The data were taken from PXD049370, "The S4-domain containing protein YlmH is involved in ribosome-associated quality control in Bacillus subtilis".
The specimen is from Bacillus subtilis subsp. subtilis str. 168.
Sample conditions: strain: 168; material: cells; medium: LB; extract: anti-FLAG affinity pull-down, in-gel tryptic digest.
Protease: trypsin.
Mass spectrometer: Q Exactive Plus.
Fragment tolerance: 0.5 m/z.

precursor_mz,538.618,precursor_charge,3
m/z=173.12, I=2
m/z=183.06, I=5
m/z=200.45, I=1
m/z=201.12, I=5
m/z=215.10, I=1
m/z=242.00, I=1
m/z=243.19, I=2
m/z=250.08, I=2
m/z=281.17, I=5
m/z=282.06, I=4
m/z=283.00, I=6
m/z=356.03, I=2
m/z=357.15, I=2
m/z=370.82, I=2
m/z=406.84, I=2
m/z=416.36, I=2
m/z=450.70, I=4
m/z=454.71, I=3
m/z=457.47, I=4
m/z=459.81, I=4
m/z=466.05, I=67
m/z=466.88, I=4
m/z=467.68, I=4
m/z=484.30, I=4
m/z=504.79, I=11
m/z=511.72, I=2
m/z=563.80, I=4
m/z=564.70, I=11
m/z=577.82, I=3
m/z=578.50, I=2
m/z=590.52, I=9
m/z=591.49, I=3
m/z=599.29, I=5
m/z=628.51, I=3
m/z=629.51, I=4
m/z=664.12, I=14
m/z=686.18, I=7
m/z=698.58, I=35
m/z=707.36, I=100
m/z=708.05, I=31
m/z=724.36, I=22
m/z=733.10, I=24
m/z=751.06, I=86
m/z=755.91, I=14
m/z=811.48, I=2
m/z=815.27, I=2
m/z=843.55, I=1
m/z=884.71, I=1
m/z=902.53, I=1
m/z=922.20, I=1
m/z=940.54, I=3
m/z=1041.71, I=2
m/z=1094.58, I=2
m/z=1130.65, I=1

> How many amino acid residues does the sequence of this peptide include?
Its length is 15 residues.

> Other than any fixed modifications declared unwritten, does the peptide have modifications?
No modification to report.

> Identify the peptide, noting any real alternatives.
ISSGDLTEVIDIHSK
Probability correct: 99%

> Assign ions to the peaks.
b2-H2O = 183.06 | b2 = 201.12 | y4 = 484.30 | y10++ = 577.82 | y5 = 599.29 | y12++ = 664.12 | y13-H2O++ = 698.58 | y13++ = 707.36 | y14++ = 751.06 | y7 = 811.48 | b9 = 902.53 | y8 = 940.54 | y9 = 1041.71 | b11 = 1130.65

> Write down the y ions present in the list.
y4, y5, y7, y8, y9, y10, y12, y13 and y14.

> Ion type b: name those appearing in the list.
b2, b9 and b11.

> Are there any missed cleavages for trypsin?
Count: 0.

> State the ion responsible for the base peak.
The signal at m/z 707.36 corresponds to y13++, namely the last 13 residues (SGDLTEVIDIHSK), charge 2+.